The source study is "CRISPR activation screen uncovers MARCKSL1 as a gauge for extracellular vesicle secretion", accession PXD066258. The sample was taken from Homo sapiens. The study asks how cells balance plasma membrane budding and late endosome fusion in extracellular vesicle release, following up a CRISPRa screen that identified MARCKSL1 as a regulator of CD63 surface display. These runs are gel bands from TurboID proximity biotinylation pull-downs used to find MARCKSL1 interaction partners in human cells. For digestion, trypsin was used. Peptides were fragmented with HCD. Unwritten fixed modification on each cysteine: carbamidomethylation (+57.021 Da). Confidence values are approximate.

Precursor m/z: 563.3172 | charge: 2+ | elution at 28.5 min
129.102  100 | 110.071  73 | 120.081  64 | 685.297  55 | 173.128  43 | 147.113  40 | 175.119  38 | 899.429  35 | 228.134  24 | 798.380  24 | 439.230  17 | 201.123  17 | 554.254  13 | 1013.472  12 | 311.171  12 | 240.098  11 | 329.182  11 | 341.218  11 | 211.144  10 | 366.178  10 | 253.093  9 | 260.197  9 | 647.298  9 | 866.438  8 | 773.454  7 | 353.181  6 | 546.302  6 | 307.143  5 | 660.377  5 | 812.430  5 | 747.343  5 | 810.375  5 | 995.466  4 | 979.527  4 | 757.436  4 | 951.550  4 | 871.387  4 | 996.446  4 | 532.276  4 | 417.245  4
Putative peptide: (pyro)-QQLLDRELK - strong, 90%
Chemical formula: C49H84N14O16; Calculated monoisotopic mass: 1124.6190 Da; Intensity explained: 25%; Protein: Tyrosine-protein phosphatase non-receptor type 23 (PTPN23, Q9H3S7); Taxon: Homo sapiens; Measured neutral mass: 1124.620 Da; Order not shown by the fragments: Q1-Q2, L4-E7
Fragment ions:
129.102 y1-18
147.113 y1
240.098 b2
260.197 y2
353.181 b3
773.454 y6
866.438 b7
979.527 b8